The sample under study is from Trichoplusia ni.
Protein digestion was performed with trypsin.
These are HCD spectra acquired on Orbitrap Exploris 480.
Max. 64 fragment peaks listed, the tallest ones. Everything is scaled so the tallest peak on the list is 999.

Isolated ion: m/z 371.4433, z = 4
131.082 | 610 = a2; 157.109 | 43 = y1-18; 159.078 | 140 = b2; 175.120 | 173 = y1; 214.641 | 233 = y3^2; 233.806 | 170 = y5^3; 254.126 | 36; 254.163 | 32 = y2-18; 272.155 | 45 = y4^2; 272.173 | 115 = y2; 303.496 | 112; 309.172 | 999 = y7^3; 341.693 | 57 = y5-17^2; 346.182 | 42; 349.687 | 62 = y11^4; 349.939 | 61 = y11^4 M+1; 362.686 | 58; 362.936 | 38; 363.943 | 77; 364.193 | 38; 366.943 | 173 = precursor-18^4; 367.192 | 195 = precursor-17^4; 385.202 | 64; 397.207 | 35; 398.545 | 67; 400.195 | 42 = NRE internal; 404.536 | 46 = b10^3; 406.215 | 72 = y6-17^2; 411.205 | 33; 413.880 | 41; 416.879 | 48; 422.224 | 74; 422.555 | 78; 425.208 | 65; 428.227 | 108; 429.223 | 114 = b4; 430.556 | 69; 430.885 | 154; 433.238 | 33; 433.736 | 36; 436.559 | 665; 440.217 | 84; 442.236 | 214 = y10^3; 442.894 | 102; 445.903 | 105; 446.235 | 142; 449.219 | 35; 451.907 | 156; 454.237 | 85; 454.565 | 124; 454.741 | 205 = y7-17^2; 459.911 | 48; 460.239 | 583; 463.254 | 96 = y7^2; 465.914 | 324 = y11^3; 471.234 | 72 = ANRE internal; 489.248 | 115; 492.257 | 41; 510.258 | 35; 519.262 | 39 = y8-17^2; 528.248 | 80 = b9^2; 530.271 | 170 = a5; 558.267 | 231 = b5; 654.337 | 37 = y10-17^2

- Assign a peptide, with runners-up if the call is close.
  SANREPERDRPR [confident]